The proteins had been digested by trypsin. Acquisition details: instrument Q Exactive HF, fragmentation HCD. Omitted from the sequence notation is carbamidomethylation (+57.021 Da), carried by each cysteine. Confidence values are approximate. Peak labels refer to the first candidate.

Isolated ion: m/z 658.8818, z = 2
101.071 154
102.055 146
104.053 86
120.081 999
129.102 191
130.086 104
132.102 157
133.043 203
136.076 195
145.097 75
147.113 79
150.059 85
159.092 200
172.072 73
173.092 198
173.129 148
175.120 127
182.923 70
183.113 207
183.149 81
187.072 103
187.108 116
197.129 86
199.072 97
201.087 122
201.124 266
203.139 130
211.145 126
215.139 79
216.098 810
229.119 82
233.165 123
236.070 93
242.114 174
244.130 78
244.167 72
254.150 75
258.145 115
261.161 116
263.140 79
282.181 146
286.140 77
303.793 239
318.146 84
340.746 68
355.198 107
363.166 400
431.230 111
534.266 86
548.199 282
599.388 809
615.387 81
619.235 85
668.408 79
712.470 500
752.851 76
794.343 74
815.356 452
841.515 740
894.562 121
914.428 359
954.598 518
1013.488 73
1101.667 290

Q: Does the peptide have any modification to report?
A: None to report.

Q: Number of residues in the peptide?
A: The peptide has 11 residues.

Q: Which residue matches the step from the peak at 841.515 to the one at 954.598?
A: Taking the difference yields 113.083, in agreement with leucine or isoleucine (L/I), residue mass 113.084.

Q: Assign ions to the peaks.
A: {"y1 +R": 175.120, "y5": 599.388, "y6 +I": 712.470, "y7 +E": 841.515, "y8 +L": 954.598, "y9 +F": 1101.667, "b2 +TN": 216.098, "b3 +F": 363.166, "b2-NH3": 199.072, "int(IP-CO)": 183.149, "int(IT-H2O)": 197.129, "int(IP)": 211.145, "int(IT)": 215.139, "int(FL-CO)": 233.165, "int(FL)": 261.161, "imm. E": 102.055, "imm. F": 120.081}

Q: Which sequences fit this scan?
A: TNFLEIPIITR
Est. probability: 99%